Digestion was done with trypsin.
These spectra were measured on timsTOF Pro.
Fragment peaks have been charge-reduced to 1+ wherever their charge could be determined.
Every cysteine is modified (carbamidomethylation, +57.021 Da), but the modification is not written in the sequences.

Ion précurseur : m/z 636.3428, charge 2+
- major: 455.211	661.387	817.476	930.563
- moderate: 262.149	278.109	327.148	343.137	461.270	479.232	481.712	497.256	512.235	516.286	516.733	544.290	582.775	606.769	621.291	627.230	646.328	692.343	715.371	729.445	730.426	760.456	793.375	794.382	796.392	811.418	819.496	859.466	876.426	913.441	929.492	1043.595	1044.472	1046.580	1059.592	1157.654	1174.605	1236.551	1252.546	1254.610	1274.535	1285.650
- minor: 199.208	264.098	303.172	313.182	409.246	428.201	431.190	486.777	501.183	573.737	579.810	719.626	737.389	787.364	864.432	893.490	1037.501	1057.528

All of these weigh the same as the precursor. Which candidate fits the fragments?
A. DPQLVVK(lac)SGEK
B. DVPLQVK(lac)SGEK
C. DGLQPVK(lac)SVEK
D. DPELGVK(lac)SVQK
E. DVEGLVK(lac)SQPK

Candidate D. For the b and y ions, the match counts are 1 for A, 0 for B, 0 for C, 10 for D and 0 for E.

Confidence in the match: 0.90
Explained peaks: 461.270 [y4], 661.387 [y5], 760.456 [y6], 817.476 [y7], 409.246 [y7++], 930.563 [y8], 1059.592 [y9], 455.211 [b4], 512.235 [b5], 811.418 [b7], 794.382 [b7-NH3]